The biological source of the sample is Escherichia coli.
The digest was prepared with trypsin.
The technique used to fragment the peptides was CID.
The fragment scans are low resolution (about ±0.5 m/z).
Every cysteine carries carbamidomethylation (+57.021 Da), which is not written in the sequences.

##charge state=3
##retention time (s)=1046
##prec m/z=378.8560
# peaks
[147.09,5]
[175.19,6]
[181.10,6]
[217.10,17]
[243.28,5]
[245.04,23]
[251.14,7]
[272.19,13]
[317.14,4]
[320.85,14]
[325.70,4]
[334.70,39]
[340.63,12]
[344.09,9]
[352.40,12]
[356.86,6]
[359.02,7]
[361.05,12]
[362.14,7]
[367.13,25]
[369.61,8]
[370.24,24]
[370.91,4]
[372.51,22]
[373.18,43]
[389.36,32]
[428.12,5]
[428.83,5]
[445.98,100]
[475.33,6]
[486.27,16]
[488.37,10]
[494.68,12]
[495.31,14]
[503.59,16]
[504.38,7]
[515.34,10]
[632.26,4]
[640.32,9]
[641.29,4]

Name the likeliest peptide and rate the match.
DELHHQVEK
Confidence in the match: very high
Alternatives: none found

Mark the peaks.
147.09 = y1, 640.32 = y5, 320.85 = y5^2, 389.36 = y6^2, 445.98 = y7^2, 340.63 = y8^3, 245.04 = b2, 495.31 = b4, 632.26 = b5, 494.68 = b8^2, 217.10 = a2, 373.18 = prec-H2O^3, 641.29 = y5 13C

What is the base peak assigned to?
The peak at m/z 445.98 is the ion y7^2, which here means the last 7 residues (LHHQVEK), charge 2+.

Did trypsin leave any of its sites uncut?
Missed cleavages: none.